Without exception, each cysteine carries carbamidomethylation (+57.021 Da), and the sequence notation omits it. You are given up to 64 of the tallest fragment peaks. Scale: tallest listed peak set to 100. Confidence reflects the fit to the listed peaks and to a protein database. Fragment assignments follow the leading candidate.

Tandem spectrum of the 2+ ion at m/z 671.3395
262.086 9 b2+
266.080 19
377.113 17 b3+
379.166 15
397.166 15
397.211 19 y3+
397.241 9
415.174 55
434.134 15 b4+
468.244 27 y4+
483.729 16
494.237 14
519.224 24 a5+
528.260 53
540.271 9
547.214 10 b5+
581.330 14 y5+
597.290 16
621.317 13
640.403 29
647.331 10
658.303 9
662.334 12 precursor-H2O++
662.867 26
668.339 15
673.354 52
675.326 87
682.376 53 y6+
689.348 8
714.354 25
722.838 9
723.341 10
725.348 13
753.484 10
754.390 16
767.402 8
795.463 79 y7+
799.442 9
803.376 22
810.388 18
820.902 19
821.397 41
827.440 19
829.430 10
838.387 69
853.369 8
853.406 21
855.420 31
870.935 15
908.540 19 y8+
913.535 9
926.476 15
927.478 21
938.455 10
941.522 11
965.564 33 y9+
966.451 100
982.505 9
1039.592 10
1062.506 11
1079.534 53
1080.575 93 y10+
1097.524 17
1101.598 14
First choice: TCN(deam)GLLTLASYK [99%]
Calculated monoisotopic mass: 1340.6646 Da; Intensity explained: 27%; Bond coverage: 8 of 11; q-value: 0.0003; Source protein: LIM zinc-binding domain-containing protein (EDS130_LOCUS12486, A0A814DJB1); Position in protein: 40-51; Residues whose order the peaks leave open: T1-C2, S10-K12

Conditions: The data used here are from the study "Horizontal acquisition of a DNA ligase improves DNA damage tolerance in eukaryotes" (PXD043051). The material is from Adineta vaga. Sample details: material: whole animal soluble protein extract. Digestion was done with trypsin. The instrument was timsTOF Pro.